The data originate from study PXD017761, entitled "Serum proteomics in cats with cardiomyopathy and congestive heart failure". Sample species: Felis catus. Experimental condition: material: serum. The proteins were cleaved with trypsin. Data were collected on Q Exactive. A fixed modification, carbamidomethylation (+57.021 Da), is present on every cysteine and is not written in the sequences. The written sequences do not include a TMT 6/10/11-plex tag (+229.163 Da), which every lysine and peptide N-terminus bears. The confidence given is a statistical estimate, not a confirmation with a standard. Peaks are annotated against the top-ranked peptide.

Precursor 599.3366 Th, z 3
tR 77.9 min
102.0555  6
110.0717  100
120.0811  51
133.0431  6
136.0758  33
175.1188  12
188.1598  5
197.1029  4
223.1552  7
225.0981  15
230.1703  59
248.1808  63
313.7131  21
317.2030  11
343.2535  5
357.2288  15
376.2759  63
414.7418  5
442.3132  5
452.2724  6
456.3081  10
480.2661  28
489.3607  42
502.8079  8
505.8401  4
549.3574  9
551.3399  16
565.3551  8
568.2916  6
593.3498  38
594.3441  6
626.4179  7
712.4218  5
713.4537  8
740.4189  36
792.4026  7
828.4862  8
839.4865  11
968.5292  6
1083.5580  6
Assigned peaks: {"y1": 376.2759, "y2": 489.3607, "y3": 626.4179, "y3++": 313.7131, "y4": 713.4537, "y4++": 357.2288, "y5++": 414.7418, "b1": 317.2030, "b2": 480.2661, "b3": 593.3498, "b4": 740.4189, "b5": 839.4865, "b6": 968.5292, "b7": 1083.5580, "a2": 452.2724, "a3": 565.3551, "a4": 712.4218, "internal SH-CO": 197.1029, "internal SH": 225.0981, "imm(E)": 102.0555, "imm(H)": 110.0717, "imm(F)": 120.0811, "imm(Y)": 136.0758, "cleaved tag": 230.1703}
Sequence: SYIFVEN[+0.9840]SHIK 0.99
Modifications: deamidation on N7
Calculated mass: 1794.9922 Da
Precursor error: -2.3 ppm
Explained intensity: 77%
Backbone bonds with an ion: 10 of 10
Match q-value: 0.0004
From protein: Pregnancy zone protein-like (PZP, A0ABI7YCX2)
Residues: 1061-1071